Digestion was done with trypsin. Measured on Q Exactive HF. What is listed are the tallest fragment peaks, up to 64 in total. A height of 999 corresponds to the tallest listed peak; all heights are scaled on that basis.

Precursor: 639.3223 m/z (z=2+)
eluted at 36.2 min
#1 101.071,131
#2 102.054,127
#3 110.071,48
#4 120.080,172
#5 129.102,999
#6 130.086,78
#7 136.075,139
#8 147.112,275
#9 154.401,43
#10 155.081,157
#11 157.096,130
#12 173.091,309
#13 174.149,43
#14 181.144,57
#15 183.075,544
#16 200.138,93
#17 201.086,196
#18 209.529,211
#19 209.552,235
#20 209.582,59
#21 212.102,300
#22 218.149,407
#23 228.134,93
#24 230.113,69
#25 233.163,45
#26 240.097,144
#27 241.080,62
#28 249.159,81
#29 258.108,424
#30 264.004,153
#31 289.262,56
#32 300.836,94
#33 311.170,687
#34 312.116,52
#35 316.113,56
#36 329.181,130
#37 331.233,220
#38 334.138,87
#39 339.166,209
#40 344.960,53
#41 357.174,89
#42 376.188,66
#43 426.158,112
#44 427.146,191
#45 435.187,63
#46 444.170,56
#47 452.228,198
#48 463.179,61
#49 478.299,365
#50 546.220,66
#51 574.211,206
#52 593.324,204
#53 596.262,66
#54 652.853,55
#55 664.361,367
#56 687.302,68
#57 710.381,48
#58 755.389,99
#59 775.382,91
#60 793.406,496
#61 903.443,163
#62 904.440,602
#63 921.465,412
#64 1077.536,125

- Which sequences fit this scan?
  1) EAGVQEADFLAK (confident, 99%)

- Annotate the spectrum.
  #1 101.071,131 immonium Q
#2 102.054,127 a1
#3 110.071,48 unassigned
#4 120.080,172 immonium F
#5 129.102,999 y1-18
#6 130.086,78 y1-17
#7 136.075,139 unassigned
#8 147.112,275 y1
#9 154.401,43 unassigned
#10 155.081,157 unassigned
#11 157.096,130 internal GV
#12 173.091,309 a2
#13 174.149,43 unassigned
#14 181.144,57 unassigned
#15 183.075,544 b2-18
#16 200.138,93 y2-18
#17 201.086,196 b2
#18 209.529,211 unassigned
#19 209.552,235 unassigned
#20 209.582,59 unassigned
#21 212.102,300 unassigned
#22 218.149,407 y2
#23 228.134,93 internal VQ
#24 230.113,69 a3
#25 233.163,45 unassigned
#26 240.097,144 b3-18
#27 241.080,62 unassigned
#28 249.159,81 unassigned
#29 258.108,424 b3
#30 264.004,153 unassigned
#31 289.262,56 unassigned
#32 300.836,94 unassigned
#33 311.170,687 unassigned
#34 312.116,52 unassigned
#35 316.113,56 internal EAD
#36 329.181,130 a4
#37 331.233,220 y3
#38 334.138,87 internal ADF
#39 339.166,209 b4-18
#40 344.960,53 unassigned
#41 357.174,89 b4
#42 376.188,66 unassigned
#43 426.158,112 unassigned
#44 427.146,191 unassigned
#45 435.187,63 unassigned
#46 444.170,56 internal QEAD
#47 452.228,198 y8-18^2+
#48 463.179,61 internal EADF
#49 478.299,365 y4
#50 546.220,66 unassigned
#51 574.211,206 unassigned
#52 593.324,204 y5
#53 596.262,66 b6-18
#54 652.853,55 unassigned
#55 664.361,367 y6
#56 687.302,68 unassigned
#57 710.381,48 unassigned
#58 755.389,99 unassigned
#59 775.382,91 unassigned
#60 793.406,496 y7
#61 903.443,163 y8-18
#62 904.440,602 y8-17
#63 921.465,412 y8
#64 1077.536,125 unassigned